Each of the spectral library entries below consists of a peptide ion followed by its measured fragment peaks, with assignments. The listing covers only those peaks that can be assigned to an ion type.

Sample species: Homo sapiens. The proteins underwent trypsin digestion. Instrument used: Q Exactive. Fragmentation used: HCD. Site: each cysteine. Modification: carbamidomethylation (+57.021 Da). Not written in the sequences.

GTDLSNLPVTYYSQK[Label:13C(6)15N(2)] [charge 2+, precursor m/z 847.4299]
101.071|80 (Q immonium)
136.075|233 (Y immonium)
137.116|129 (y1-H2O)
141.066|193 (b2-H2O)
155.127|92 (y1)
159.076|76 (b2)
169.133|87 (int(PV-CO))
197.128|78 (int(PV))
199.071|50 (int(TD-H2O))
200.139|60 (int(NL-CO))
201.123|208 (int(LS))
202.082|83 (int(SN))
217.081|67 (int(TD))
228.133|63 (int(NL))
229.118|75 (int(DL))
256.092|430 (b3-H2O)
266.160|60 (y2-NH3)
274.102|366 (b3)
280.165|76 (int(PVT-H2O))
283.185|65 (y2)
298.175|94 (int(PVT))
315.165|140 (int(LSN))
359.192|73 (a4)
370.216|303 (y3)
387.188|79 (b4)
456.210|73 (b5-H2O)
461.240|82 (int(PVTY))
474.222|53 (b5)
533.279|281 (y4)
571.230|82 (b6-NH3)
624.302|68 (int(PVTYY))
683.332|56 (b7-H2O)
684.317|105 (b7-NH3)
696.341|164 (y5)
701.342|65 (b7)
797.391|229 (y6)
993.511|999 (y8)
1106.596|135 (y9)
1220.641|92 (y10)
1307.677|119 (y11)
Assignment confidence: confident

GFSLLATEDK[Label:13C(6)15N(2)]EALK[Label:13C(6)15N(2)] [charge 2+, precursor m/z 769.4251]
120.081|594 (F immonium)
137.116|339 (y1-H2O)
155.127|352 (y1)
157.133|111 (int(LA-CO))
173.128|393 (int(SL-CO))
177.102|701 (a2)
183.113|52 (int(SL-H2O))
185.127|119 (int(LA))
199.179|120 (int(LL-CO))
201.122|356 (int(SL))
205.096|754 (b2)
227.174|128 (int(LL))
252.140|97 (int(DK[Label:13C(6)15N(2)]))
268.209|114 (y2)
274.117|833 (b3-H2O)
292.128|999 (b3)
314.207|123 (int(SLL))
339.248|116 (y3)
377.216|170 (a4)
387.201|553 (b4-H2O)
405.212|199 (b4)
450.278|89 (y4-H2O)
468.286|180 (y4)
567.318|126 (y10++)
604.396|224 (y5)
719.423|183 (y6)
848.463|161 (y7)
949.513|501 (y8)
1002.530|96 (y9-H2O)
1020.547|869 (y9)
1133.635|442 (y10)
Assignment confidence: confident

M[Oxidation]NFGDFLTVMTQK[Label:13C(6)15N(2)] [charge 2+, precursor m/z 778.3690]
101.071|227 (Q immonium)
104.053|402 (M immonium)
120.081|999 (F immonium)
137.116|234 (y1-H2O)
155.127|300 (y1)
198.087|253 (b2-CH4SO)
245.057|85 (b2-NH3)
262.086|542 (b2)
266.158|291 (y2-NH3)
283.184|235 (y2)
320.125|104 (int(FGD))
345.156|105 (b3-CH4SO)
384.233|411 (y3)
409.155|231 (b3)
515.269|287 (y4)
715.383|99 (y6)
975.537|104 (y8)
1147.583|251 (y10)
Assignment confidence: confident

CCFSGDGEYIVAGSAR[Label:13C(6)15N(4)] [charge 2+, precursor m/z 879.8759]
102.055|64 (E immonium)
120.081|475 (F immonium)
133.043|393 (a1)
136.076|209 (Y immonium)
185.127|324 (y1)
228.134|127 (int(VAG))
256.164|57 (y2)
293.073|139 (a2)
321.068|999 (b2)
343.199|62 (y3)
400.217|374 (y4)
468.134|385 (b3)
471.254|597 (y5)
570.323|516 (y6)
683.403|332 (y7)
846.467|368 (y8)
975.502|109 (y9)
1032.531|614 (y10)
1147.565|202 (y11)
1204.582|437 (y12)
1291.615|677 (y13)
1438.678|386 (y14)
Assignment confidence: confident